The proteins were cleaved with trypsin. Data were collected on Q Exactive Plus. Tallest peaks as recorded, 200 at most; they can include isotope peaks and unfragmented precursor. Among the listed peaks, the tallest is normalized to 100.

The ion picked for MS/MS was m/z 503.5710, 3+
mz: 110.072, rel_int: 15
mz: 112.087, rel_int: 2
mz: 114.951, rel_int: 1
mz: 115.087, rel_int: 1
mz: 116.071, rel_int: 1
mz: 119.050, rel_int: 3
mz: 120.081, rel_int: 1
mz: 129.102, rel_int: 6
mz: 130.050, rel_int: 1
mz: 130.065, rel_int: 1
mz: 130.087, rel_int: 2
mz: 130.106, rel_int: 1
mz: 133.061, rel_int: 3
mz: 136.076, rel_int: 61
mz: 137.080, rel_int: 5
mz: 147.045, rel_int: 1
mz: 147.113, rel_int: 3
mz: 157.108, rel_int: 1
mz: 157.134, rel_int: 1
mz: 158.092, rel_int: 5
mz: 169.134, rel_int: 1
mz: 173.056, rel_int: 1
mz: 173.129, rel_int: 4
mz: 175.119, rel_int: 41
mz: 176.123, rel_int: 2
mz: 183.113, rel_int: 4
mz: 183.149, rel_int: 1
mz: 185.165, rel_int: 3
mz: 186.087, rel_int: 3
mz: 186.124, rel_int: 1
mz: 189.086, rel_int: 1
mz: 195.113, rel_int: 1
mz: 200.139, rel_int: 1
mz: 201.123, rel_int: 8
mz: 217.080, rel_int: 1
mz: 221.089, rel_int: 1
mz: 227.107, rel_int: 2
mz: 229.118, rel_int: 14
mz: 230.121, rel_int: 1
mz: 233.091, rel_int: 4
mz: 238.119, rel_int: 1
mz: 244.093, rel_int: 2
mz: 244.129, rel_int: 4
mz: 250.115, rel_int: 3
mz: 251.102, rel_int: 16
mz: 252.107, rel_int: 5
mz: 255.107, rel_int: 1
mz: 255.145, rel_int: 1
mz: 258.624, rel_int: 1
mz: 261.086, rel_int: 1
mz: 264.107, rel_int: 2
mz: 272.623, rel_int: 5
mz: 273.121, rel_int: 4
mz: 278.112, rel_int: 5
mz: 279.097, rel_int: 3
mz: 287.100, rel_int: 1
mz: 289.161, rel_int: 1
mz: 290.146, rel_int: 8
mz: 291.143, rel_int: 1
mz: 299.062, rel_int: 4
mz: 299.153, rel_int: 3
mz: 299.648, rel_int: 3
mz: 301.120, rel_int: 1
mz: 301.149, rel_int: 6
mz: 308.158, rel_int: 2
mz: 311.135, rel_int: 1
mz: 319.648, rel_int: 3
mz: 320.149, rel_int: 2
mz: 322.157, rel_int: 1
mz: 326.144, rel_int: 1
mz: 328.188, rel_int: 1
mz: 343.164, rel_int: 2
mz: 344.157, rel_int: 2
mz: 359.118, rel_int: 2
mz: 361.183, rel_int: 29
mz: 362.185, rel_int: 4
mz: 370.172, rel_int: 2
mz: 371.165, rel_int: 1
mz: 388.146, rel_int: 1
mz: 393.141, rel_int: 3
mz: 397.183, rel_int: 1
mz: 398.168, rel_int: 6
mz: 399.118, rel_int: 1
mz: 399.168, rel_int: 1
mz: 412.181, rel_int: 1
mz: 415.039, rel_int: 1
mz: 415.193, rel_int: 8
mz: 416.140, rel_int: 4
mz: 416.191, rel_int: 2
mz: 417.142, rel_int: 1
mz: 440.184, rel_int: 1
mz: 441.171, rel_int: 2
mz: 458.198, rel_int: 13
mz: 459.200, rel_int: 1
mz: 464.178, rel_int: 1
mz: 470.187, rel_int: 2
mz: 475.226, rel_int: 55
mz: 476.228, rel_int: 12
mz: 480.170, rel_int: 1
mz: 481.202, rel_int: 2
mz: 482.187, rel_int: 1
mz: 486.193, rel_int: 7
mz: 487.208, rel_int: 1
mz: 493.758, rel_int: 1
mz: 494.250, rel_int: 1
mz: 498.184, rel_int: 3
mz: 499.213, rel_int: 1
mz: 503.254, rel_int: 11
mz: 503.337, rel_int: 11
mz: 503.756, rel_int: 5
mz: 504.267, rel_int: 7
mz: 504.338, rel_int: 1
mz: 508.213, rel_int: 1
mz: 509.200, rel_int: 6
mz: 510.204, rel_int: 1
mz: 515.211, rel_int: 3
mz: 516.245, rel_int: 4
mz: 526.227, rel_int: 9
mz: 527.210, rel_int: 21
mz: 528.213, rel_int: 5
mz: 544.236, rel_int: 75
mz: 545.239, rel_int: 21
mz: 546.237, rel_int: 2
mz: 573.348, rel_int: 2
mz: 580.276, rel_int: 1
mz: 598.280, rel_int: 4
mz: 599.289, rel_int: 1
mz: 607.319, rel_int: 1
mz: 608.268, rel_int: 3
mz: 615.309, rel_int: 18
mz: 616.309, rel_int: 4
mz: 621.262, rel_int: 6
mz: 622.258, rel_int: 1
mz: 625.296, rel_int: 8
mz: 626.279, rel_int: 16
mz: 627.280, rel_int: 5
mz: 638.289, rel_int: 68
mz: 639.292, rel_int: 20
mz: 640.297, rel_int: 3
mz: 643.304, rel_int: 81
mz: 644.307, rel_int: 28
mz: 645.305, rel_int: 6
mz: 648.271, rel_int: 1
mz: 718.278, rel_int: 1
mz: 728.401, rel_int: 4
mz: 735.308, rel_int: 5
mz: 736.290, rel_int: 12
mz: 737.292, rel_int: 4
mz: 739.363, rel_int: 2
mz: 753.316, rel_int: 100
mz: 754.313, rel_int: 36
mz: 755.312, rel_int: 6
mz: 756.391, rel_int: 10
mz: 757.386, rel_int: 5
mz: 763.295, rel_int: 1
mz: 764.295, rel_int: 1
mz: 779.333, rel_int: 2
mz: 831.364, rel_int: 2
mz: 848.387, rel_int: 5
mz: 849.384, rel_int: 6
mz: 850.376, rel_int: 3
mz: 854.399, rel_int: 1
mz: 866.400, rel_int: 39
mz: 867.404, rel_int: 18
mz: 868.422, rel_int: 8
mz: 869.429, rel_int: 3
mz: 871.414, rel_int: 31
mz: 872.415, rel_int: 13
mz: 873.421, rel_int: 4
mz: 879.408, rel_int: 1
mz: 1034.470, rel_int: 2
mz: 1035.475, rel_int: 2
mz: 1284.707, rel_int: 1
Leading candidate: KGDNEVIDYNGER
Assignment confidence: high
Mass error: +0.6 ppm
Matched intensity: 81%
Bonds covered: 10 of 12
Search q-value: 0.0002
Observed mass: 1507.691 Da
Order taken from the database: K1-G2, G11-E12
Peak assignments:
mz,ion
175.119,y1
361.183,y3
475.226,y4
238.119,y4²⁺
638.289,y5
319.648,y5²⁺
753.316,y6
866.400,y7
186.124,b2
301.149,b3
415.193,b4
544.236,b5
272.623,b5²⁺
643.304,b6
322.157,b6²⁺
756.391,b7
871.414,b8
1034.470,b9
157.108,y1-H2O
158.092,y1-NH3
344.157,y3-NH3
458.198,y4-NH3
621.262,y5-NH3
311.135,y5-NH3²⁺
735.308,y6-H2O
736.290,y6-NH3
848.387,y7-H2O
397.183,b4-H2O
398.168,b4-NH3
526.227,b5-H2O
527.210,b5-NH3
264.107,b5-NH3²⁺
625.296,b6-H2O
626.279,b6-NH3
739.363,b7-NH3
516.245,a5
615.309,a6
173.056,int(GD)
201.123,int(EV-CO)
229.118,int(EV)
244.093,int(NE)
251.102,int(DY-CO)
278.112,int(YN)
279.097,int(DY)
287.100,int(GDN)
328.188,int(VID)
359.118,int(DNE)
393.141,int(DYN)
416.140,int(GDNE)
464.178,int(YNGE)
112.087,immonium R-NH3
136.076,immonium Y
137.080,immonium Y M+1
176.123,y1 M+1
230.121,int(EV) M+1
252.107,int(DY-CO) M+1
320.149,y5²⁺ M+1
362.185,y3 M+1
399.168,b4-NH3 M+1
417.142,int(GDNE) M+1
459.200,y4-NH3 M+1
476.228,y4 M+1
528.213,b5-NH3 M+1
545.239,b5 M+1
616.309,a6 M+1
627.280,b6-NH3 M+1
639.292,y5 M+1
640.297,y5 M+2
644.307,b6 M+1
645.305,b6 M+2
737.292,y6-NH3 M+1
754.313,y6 M+1
755.312,y6 M+2
867.404,y7 M+1
872.415,b8 M+1
873.421,b8 M+2
1035.475,b9 M+1